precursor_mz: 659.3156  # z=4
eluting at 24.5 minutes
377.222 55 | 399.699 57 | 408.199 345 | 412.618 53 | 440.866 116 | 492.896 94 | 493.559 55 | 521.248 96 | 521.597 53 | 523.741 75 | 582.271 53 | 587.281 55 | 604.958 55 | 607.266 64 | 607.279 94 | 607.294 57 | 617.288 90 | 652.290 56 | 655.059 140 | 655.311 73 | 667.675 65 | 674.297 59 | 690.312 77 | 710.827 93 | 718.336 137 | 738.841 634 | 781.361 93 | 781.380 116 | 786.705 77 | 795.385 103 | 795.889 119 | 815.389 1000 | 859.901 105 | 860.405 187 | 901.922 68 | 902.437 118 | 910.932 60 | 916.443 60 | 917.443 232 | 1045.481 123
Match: MKPTSGKEADGAM[Oxidation]VGIETPTGSYYK
Match confidence: tentative
Could also be: M[Oxidation]KPTSGKEADGAMVGIETPTGSYYK, speculative
Taxon: Mycobacterium phage
Peak labels, taking the likeliest candidate: [(815.389, "y(7)"), (738.841, "b(15) 2+"), (408.199, "y(7) 2+"), (860.405, "b(17) 2+ M+1"), (655.059, "prec-NH3 4+"), (718.336, "y(6)"), (1045.481, "b(10)"), (795.889, "b(16) 2+ M+1"), (440.866, "b(13) 3+"), (859.901, "b(17) 2+"), (795.385, "b(16) 2+"), (492.896, "b(15) 3+"), (617.288, "y(5)"), (655.311, "prec-NH3 4+ M+1"), (901.922, "b(18)-NH3 2+"), (916.443, "y(8)"), (607.294, "b(18) 3+"), (652.290, "b(13)-NH3 2+"), (587.281, "b(12) 2+")]

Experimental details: Derived from Mycobacterium phage Bxb1. The sample: material: purified phage particles; extract: SDS lysate, S-trap tryptic digest. The peptides result from digestion with trypsin. The measurements were made on timsTOF Pro 2.